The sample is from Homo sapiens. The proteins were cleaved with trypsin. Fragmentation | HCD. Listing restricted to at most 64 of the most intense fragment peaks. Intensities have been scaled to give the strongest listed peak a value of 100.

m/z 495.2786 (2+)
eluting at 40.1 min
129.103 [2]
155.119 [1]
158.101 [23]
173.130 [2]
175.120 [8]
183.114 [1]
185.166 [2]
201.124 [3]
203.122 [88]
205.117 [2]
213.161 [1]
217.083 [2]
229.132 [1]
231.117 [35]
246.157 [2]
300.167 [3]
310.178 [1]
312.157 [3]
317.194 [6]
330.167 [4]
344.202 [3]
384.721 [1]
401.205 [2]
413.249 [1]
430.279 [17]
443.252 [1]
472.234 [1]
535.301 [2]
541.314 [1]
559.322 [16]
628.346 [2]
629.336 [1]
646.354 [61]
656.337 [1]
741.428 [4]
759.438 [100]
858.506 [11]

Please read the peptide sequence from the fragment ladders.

The neutral mass of the precursor (m/z 495.2786, 2+) is 988.543 Da.

The y series is read from the C-terminus and starts from water plus a proton (19.018):
y1 175.120: +156.102 = R
y2 246.157: +71.037 = A
y3 317.194: +71.037 = A
y4 430.279: +113.085 = L/I
y5 559.322: +129.043 = E
y6 646.354: +87.032 = S
y7 759.438: +113.084 = L/I
y8 858.506: +99.068 = V
How far from the last y ion to MH+? 131.04 = M

With a proton (1.007) as the starting point, the b ladder from the N-terminus reads:
b2 231.117: +230.110 = possibly E + T, or M + V
b3 344.202: +113.085 = L/I

The spectrum is assigned to MVLSELAAR, calculated mass 988.538 Da. The ladders do not distinguish L from I.

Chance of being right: 99%
Identified fragments: 759.438 y7+, 203.122 a2+, 646.354 y6+, 231.117 b2+, 430.279 y4+, 559.322 y5+, 858.506 y8+, 175.120 y1+, 317.194 y3+, 741.428 y7-H2O+, 330.167 internal LSE, 344.202 b3+, 201.124 internal LS, 300.167 y3-NH3+, 312.157 internal LSE-H2O, 173.130 internal LS-CO, 185.166 internal VL-CO, 246.157 y2+, 628.346 y6-H2O+, 217.083 internal SE, 401.205 internal SELA, 229.132 y2-NH3+, 183.114 internal LS-H2O, 213.161 internal VL, 413.249 y4-NH3+, 541.314 y5-H2O+, 443.252 internal LSEL